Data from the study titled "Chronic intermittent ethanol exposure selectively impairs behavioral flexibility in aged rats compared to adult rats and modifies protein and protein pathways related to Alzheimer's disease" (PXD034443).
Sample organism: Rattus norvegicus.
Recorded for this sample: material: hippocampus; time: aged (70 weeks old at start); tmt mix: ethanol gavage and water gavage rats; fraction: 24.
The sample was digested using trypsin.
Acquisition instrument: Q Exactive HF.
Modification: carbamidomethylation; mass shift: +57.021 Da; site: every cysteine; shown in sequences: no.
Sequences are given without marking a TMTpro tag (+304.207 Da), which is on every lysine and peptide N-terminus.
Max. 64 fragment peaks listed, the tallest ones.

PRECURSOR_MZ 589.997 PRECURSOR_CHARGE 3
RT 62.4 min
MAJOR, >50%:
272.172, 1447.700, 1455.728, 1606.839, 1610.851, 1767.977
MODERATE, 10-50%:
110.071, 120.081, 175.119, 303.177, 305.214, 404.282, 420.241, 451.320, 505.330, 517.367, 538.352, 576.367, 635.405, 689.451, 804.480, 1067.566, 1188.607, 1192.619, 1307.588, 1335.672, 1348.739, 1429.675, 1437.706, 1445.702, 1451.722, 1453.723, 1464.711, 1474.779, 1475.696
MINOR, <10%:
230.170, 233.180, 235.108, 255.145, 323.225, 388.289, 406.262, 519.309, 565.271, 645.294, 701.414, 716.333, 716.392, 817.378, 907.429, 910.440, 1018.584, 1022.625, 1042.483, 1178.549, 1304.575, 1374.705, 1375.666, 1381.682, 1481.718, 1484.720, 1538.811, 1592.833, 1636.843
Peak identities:
- 305.214: intact tag
- 420.241: b1
- 451.320: y1
- 519.309: b2
- 538.352: y2
- 701.414: y3
- 1067.566: b7
- 1348.739: y9
- 1767.977: precursor
Match: DVVVNVDYSK plus a sodium ion in place of a proton (+21.982 Da), site not determined
Confidence: 40%